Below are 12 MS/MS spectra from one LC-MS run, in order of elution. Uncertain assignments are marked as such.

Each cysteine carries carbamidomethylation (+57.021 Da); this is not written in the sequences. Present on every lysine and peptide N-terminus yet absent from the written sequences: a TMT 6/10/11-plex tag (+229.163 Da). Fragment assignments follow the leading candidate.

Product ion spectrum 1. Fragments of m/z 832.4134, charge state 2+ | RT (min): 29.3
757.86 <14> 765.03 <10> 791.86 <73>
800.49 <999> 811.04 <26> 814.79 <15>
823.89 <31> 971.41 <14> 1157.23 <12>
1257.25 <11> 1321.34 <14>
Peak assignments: [(971.41, "b7")]
Candidate: LSNNAQNWGM(ox)QR
Match confidence: fairly confident, 90%
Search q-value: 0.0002
Protein match: Bifunctional 3'-phosphoadenosine 5'-phosphosulfate synthase 1 (PAPSS1, O43252)

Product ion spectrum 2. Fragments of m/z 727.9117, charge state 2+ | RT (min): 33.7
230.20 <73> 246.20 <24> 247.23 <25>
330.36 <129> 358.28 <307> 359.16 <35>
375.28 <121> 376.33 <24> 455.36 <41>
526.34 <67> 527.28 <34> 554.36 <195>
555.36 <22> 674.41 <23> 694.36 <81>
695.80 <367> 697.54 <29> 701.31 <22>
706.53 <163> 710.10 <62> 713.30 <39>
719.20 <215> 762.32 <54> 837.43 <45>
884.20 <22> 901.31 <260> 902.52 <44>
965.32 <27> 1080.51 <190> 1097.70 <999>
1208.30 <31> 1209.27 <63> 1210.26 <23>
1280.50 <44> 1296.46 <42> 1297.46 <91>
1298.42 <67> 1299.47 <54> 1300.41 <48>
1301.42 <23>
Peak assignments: [(330.36, "a1"), (358.28, "b1"), (359.16, "b1 iso1"), (375.28, "y3"), (376.33, "y3 iso1"), (455.36, "b2"), (526.34, "a3"), (554.36, "b3"), (555.36, "b3 iso1"), (719.20, "parent-H2O++"), (837.43, "b6"), (901.31, "y8"), (1080.51, "b8"), (1097.70, "y10")]
Candidate: QPVPSVQDTVR
Match confidence: confident, 99%
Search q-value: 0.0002
Protein match: Palmitoyl thioesterase CPT1C (CPT1C, Q8TCG5)

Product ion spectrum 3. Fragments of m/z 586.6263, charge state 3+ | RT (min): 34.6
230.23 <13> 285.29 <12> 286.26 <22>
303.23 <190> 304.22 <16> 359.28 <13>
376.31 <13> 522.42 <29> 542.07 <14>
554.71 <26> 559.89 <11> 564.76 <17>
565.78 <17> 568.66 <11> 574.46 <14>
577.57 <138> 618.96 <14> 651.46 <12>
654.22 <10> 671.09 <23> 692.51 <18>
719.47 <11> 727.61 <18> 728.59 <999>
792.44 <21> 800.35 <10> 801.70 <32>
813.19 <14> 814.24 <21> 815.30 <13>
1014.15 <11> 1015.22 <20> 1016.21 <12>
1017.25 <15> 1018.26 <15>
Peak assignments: [(286.26, "y2-NH3"), (303.23, "y2"), (522.42, "b2"), (671.09, "b9++"), (728.59, "b10++"), (792.44, "b11++")]
Candidate: YEFGSLREEDQR
Match confidence: confident, 99%
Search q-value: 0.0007
Protein match: Phosphatidylinositol 4-phosphate 3-kinase C2 domain-containing subunit beta (PIK3C2B, O00750)

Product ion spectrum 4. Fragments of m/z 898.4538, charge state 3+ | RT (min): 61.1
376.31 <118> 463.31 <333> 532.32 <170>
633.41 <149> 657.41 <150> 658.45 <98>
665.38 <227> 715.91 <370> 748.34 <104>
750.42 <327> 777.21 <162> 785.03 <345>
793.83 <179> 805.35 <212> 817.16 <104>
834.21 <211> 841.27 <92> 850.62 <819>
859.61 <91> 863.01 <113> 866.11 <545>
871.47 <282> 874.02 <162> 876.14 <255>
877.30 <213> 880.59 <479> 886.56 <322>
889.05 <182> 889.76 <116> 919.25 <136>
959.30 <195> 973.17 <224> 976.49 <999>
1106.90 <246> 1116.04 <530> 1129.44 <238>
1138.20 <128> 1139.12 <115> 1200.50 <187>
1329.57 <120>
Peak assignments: [(376.31, "y1"), (463.31, "y2"), (532.32, "b3"), (633.41, "y4"), (665.38, "b11++"), (715.91, "b12++"), (748.34, "y5"), (750.42, "b13-H2O++"), (793.83, "b14-H2O++"), (805.35, "y6"), (850.62, "b15-H2O++"), (859.61, "b15++"), (876.14, "b6"), (880.59, "y16++"), (919.25, "y7"), (973.17, "b18++"), (976.49, "y8"), (1106.90, "b21-H2O++"), (1116.04, "b21++"), (1129.44, "b9"), (1200.50, "b10"), (1329.57, "b11")]
Candidate: QSSPSCGPVAETSSIGNGDGISK
Match confidence: confident, 99%
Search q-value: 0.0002
Protein match: Mitogen-activated protein kinase kinase kinase kinase 5 (MAP4K5, Q9Y4K4)

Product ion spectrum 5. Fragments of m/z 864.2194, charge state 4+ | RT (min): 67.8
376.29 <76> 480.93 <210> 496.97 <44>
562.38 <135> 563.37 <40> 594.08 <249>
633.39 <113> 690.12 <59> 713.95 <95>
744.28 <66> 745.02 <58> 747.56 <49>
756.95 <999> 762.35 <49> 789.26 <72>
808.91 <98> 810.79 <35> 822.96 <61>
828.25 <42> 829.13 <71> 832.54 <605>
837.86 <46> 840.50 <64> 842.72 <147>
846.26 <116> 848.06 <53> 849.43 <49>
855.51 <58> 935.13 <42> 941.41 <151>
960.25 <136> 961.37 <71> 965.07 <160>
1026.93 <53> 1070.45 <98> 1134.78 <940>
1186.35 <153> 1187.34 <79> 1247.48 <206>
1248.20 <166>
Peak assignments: [(376.29, "y1"), (480.93, "y6++"), (562.38, "y2"), (563.37, "y2 iso1"), (594.08, "y8++"), (633.39, "y3"), (713.95, "b13+++"), (756.95, "b14+++"), (762.35, "y4"), (808.91, "b8++"), (832.54, "b16+++"), (941.41, "b19+++"), (965.07, "b20+++"), (1070.45, "b13++"), (1134.78, "b14++"), (1247.48, "b16++")]
Candidate: AEVKKEDEPPEQAEPEPTEAWK
Match confidence: confident, 99%
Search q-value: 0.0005
Protein match: Protein 4.1 (EPB41, P11171)

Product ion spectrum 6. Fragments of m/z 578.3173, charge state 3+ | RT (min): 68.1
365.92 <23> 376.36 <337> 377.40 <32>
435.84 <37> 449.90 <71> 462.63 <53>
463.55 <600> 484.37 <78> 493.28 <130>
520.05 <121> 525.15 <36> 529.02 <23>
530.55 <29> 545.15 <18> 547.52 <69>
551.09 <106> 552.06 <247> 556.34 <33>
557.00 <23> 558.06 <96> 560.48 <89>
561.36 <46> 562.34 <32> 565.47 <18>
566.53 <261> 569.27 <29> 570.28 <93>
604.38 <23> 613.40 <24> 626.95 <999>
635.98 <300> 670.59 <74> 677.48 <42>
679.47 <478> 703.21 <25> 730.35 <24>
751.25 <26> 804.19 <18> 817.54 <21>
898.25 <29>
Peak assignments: [(376.36, "y1"), (377.40, "y1 iso1"), (449.90, "b5++"), (463.55, "y2"), (493.28, "b6++"), (520.05, "b7-H2O++"), (529.02, "b7++"), (570.28, "b8-H2O++"), (604.38, "b3"), (626.95, "b9-H2O++"), (635.98, "b9++"), (677.48, "y4"), (679.47, "b10++")]
Candidate: QVM(ox)M(ox)FSATLSK
Match confidence: confident, 99%
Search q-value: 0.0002
Protein match: Spliceosome RNA helicase DDX39B (DDX39B, Q13838)

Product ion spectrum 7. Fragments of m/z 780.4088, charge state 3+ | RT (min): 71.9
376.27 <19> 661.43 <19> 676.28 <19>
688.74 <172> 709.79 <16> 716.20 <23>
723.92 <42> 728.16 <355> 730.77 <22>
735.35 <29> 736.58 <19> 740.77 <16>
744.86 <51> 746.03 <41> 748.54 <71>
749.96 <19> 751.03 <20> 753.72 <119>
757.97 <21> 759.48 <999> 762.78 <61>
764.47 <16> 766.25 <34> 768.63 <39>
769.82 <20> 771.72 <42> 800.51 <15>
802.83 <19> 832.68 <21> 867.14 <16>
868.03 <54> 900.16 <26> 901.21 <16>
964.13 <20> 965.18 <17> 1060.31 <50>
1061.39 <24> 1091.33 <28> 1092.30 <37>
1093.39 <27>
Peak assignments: [(688.74, "y7++"), (735.35, "b4"), (832.68, "b10++")]
Candidate: NM(ox)DENDKGWVNWK
Match confidence: fairly confident, 90%
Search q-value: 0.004
Protein match: tRNA methyltransferase 10 homolog A (TRMT10A, Q8TBZ6)

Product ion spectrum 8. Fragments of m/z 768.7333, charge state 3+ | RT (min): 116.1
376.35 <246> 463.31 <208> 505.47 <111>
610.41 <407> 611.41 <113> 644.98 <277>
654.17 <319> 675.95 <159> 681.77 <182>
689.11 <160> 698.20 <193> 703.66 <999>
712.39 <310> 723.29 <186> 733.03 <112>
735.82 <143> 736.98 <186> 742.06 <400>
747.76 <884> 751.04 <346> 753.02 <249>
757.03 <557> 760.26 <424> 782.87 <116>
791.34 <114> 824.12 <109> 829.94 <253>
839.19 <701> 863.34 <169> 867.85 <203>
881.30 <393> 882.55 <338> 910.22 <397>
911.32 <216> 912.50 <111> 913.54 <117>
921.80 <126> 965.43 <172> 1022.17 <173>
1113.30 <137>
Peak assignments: [(376.35, "y1"), (463.31, "y2"), (610.41, "y3"), (611.41, "y3 iso1"), (689.11, "y11-H2O++"), (698.20, "y11++"), (703.66, "b10-H2O++"), (712.39, "b10++"), (723.29, "y4"), (791.34, "b12++"), (829.94, "y13++"), (839.19, "b13-H2O++"), (881.30, "y6"), (910.22, "b5"), (911.32, "b5 iso1"), (921.80, "b14++")]
Candidate: EWTTYPESTVGTLM(ox)SK
Match confidence: confident, 99%
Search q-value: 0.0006
Protein match: Death-associated protein kinase 1 (DAPK1, P53355)

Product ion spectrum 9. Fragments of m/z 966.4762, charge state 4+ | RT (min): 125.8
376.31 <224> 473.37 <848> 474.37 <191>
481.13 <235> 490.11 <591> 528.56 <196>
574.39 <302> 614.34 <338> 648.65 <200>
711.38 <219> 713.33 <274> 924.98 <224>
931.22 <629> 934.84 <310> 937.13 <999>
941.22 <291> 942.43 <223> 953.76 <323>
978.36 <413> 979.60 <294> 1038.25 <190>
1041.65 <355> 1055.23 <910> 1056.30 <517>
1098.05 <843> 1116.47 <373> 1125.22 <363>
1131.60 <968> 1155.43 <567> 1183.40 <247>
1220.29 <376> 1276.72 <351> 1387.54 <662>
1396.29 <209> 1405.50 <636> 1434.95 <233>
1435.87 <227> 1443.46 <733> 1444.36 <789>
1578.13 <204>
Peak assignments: [(376.31, "y1"), (473.37, "y2"), (474.37, "y2 iso1"), (574.39, "y3"), (614.34, "b4"), (711.38, "y4"), (713.33, "b5"), (937.13, "y23+++"), (941.22, "b7"), (978.36, "y7"), (1055.23, "b8"), (1056.30, "b8 iso1"), (1098.05, "y18++"), (1155.43, "y19++"), (1443.46, "b24++")]
Candidate: SPAEVNNNPCLENNGGCSHLCFALPGLHTPK
Match confidence: fairly confident, 90%
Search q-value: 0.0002
Protein match: Low-density lipoprotein receptor-related protein 2 (LRP2, P98164)

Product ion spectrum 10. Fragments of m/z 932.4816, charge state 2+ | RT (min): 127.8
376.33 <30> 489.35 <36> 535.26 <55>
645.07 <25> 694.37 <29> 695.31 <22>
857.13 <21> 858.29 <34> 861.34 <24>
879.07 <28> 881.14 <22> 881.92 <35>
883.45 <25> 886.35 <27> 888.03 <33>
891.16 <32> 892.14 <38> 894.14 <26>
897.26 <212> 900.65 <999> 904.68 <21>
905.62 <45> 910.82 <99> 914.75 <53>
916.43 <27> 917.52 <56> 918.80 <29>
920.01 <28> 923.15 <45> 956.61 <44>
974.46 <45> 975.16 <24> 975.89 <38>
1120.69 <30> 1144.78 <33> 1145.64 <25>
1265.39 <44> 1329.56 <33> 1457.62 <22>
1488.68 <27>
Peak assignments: [(535.26, "y4"), (883.45, "b7"), (1329.56, "b11")]
Candidate: LGPEVASLAM(ox)DSLCR
Match confidence: tentative, 60%

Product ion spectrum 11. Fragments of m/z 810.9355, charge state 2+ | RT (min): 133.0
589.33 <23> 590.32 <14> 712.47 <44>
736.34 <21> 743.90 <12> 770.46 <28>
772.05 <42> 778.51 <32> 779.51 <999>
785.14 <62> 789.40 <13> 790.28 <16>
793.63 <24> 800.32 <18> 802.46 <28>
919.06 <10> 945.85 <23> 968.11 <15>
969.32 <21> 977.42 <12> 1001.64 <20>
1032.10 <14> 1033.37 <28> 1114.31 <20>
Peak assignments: none made
Candidate: DM(ox)EANLLPGFLR
Match confidence: tentative, 60%

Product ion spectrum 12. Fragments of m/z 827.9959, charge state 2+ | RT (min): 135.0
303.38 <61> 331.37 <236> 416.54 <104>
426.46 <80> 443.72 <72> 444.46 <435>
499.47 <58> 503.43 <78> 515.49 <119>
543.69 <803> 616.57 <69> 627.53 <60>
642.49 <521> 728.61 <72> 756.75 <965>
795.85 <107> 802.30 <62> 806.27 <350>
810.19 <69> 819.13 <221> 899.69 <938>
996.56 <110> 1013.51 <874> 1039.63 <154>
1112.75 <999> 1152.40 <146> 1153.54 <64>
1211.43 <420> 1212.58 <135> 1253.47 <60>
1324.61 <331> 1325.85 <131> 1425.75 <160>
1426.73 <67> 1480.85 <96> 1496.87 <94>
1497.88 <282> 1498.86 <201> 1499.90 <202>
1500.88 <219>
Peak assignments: [(303.38, "a1"), (331.37, "b1"), (416.54, "a2"), (426.46, "b2-H2O"), (444.46, "b2"), (503.43, "y4"), (515.49, "a3"), (543.69, "b3"), (616.57, "y5"), (642.49, "b4"), (728.61, "a5"), (756.75, "b5"), (802.30, "y6"), (819.13, "parent-H2O++"), (899.69, "y7"), (996.56, "y8-NH3"), (1013.51, "y8"), (1039.63, "b7"), (1112.75, "y9"), (1211.43, "y10"), (1212.58, "y10 iso1"), (1324.61, "y11"), (1480.85, "b11")]
Candidate: TLVVNPWLTQVR
Match confidence: confident, 99%
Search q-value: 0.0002
Protein match: Low-density lipoprotein receptor-related protein 2 (LRP2, P98164)

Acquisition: Sample from Homo sapiens. Recorded for this sample: run type: fraction series; material: hiPSC-derived pancreatic endocrine cells and adult pancreatic islets (mixed in TMT pool); extract: basic pH reversed-phase peptide fraction. The proteins underwent trypsin digestion. Instrument: Orbitrap Fusion, CID. Fragment m/z values are accurate only to about 0.5.